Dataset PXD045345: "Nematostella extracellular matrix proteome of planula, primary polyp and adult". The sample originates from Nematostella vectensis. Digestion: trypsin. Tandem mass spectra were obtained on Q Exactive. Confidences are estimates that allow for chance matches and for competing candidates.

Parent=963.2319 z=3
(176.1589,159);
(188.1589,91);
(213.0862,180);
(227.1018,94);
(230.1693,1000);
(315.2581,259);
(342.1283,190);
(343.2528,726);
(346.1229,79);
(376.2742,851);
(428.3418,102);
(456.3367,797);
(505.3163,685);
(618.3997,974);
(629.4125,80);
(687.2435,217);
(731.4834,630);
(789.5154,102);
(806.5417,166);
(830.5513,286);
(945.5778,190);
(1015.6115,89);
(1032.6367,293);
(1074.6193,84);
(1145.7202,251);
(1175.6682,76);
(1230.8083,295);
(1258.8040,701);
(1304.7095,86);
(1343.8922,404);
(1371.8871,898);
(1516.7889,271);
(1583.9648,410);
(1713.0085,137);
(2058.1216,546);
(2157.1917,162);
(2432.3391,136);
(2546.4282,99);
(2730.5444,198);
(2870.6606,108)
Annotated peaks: 213.09 is internal-PD; 227.10 is internal-PE; 230.17 is intact tag; 315.26 is a1; 342.13 is internal-PDE; 343.25 is b1; 346.12 is internal-DET; 376.27 is y1; 428.34 is a2; 456.34 is b2; 505.32 is y2; 618.40 is y3; 687.24 is internal-PDETED; 731.48 is y4; 789.52 is b5-17; 806.54 is b5; 830.55 is y5; 945.58 is y6; 1015.61 is b7-17; 1032.64 is b7; 1074.62 is y7; 1145.72 is b8; 1175.67 is y8; 1230.81 is a9; 1258.80 is b9; 1304.71 is y9; 1343.89 is a10; 1371.89 is b10; 1516.79 is y11; 1583.96 is b12; 1713.01 is b13; 2058.12 is b16; 2157.19 is b17; 2432.34 is y19
Plausible peptides:
1. [+229.1629]-LLPPRPEIIIPDETEDVILEK[+229.1629], 99%
Molecular formula: C127[13C]8H225N27[15N]2O39 | Precursor error: +0.5 ppm | Share of listed intensity explained: 94% | Bonds covered: 16 of 20 | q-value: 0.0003 | Protein match: DnaJ homolog subfamily A member 1 (NEMVEDRAFT_v1g241689, A7RZ26) | Residues: 346-366 | Neutral mass: 2886.674 Da